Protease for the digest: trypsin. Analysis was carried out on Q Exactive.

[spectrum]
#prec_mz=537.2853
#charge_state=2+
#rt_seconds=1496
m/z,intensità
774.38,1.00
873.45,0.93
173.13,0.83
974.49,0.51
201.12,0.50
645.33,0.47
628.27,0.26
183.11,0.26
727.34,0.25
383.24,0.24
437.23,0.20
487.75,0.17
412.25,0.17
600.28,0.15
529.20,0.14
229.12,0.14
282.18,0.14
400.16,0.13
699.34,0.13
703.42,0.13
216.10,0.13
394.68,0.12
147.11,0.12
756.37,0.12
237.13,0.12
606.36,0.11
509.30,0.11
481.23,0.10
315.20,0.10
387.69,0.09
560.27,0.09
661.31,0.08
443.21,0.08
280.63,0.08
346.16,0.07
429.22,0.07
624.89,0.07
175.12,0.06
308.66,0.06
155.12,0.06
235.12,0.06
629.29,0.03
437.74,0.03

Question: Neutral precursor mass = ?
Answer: Multiplying (m/z − 1.00728) by 2 gives a neutral mass of 1072.556 Da.

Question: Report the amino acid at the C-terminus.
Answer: That is lysine (K).

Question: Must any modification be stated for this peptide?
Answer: No, none.

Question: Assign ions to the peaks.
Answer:
m/z 147.11: y1+ +K
m/z 383.24: y3+ +HV
m/z 645.33: y5+ +FD
m/z 774.38: y6+ +E
m/z 387.69: y6++
m/z 873.45: y7+ +V
m/z 437.23: y7++
m/z 974.49: y8+ +T
m/z 487.75: y8++
m/z 201.12: b2+ +VT
m/z 481.23: y4-NH3+
m/z 756.37: y6-H2O+
m/z 183.11: b2-H2O+
m/z 282.18: b3-H2O+
m/z 173.13: a2+
m/z 229.12: int(VE)
m/z 237.13: int(HV)
m/z 400.16: int(FDH)
m/z 529.20: int(EFDH)

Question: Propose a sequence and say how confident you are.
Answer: {"VTVEFDHVK": "99%"}
Likely co-fragmented peptide: TNPPPHMMPPPPPAK [z=3] - b2+ 216.10, y3+ 315.20, y4+ 412.25, y5+ 509.30, y6+ 606.36